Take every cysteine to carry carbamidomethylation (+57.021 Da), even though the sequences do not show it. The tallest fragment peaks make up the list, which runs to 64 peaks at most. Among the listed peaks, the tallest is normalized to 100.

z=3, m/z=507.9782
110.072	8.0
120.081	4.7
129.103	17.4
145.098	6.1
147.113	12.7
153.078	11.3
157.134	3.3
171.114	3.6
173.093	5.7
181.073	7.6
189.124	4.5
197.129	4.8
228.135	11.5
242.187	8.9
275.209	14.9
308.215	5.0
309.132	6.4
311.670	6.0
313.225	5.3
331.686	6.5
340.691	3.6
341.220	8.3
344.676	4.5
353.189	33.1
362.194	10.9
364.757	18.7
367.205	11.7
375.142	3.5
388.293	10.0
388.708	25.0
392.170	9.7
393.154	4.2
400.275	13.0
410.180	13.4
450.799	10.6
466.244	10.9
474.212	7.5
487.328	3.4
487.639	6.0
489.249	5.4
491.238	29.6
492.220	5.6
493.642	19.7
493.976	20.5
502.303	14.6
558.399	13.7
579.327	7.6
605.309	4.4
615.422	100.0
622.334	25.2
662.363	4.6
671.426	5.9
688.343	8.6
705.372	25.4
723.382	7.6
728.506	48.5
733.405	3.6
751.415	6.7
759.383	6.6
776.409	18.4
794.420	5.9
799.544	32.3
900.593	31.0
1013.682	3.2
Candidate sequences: {"[Carbamyl]-HGATVLTALGGILKK": 0.99}
Modified residues: carbamylation on the N-terminus
Elemental formula: C68H120N20O19
Intensity explained: 78%
Measured neutral mass: 1520.913 Da
Order not shown by the fragments: G2-A3, G11-I12
Marked peaks: y1 = 147.113, y2 = 275.209, y3 = 388.293, y5 = 558.399, y6 = 615.422, y6++ = 308.215, y7 = 728.506, y7++ = 364.757, y8 = 799.544, y8++ = 400.275, y9 = 900.593, y9++ = 450.799, y10 = 1013.682, y14++ = 671.426, b1 = 181.073, b3 = 309.132, b4 = 410.180, b6 = 622.334, b6++ = 311.670, b7 = 723.382, b7++ = 362.194, b8 = 794.420, y1-H2O = 129.103, b4-H2O = 392.170, b5-H2O = 491.238, b7-H2O = 705.372, b7-H2O++ = 353.189, b8-H2O = 776.409, b8-H2O++ = 388.708, a1 = 153.078, p-NH3+++ = 502.303, AT-CO internal = 145.098, LG internal = 171.114, AT internal = 173.093, LGG internal = 228.135, LK internal = 242.187, LGGI internal = 341.220, immonium H = 110.072

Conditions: In terms of species, the sample is from Homo sapiens. The sample: clinical group: histologically normal; time: adult; material: heart; extract: basic reversed-phase peptide fractionation; method: basic reversed-phase fractionation, LTQ Orbitrap Velos; fraction: 16. Proteins were subjected to digestion with trypsin. Fragmentation type: HCD.